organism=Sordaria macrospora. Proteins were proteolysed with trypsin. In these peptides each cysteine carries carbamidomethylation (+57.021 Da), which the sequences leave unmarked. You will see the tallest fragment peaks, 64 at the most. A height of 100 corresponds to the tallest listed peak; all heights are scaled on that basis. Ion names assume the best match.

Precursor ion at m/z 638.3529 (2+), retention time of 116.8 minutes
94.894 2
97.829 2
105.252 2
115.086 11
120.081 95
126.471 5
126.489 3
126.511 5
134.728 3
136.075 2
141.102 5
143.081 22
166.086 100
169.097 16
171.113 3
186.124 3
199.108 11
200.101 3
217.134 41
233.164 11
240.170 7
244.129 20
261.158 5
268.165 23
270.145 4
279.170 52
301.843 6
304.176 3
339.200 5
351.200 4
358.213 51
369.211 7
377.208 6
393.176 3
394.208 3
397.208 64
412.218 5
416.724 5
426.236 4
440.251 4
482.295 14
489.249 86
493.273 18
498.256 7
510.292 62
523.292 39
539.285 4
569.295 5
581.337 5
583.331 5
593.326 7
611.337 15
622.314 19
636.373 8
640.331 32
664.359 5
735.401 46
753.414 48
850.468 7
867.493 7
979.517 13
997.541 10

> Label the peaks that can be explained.
166.086	y1+ +F
279.170	y2+ +L
426.236	y3+ +F
523.292	y4+ +P
636.373	y5+ +I
143.081	b2+ +AA
244.129	b3+ +T
412.218	b5+ +PA
640.331	b7+ +VE
753.414	b8+ +I
850.468	b9+ +P
997.541	b10+ +F
261.158	y2-H2O+
394.208	b5-H2O+
493.273	b6-H2O+
622.314	b7-H2O+
735.401	b8-H2O+
979.517	b10-H2O+
115.086	a2+
141.102	internal-PA-CO
169.097	internal-PA
171.113	internal-AV
199.108	internal-TP
268.165	internal-PAV
270.145	internal-ATP
358.213	internal-IPF
369.211	internal-TPAV
397.208	internal-PAVE
510.292	internal-PAVEI
120.081	immonium F

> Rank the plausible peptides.
1. AATPAVEIPFLF | 0.99

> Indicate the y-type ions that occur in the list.
y1, y2, y3, y4 and y5.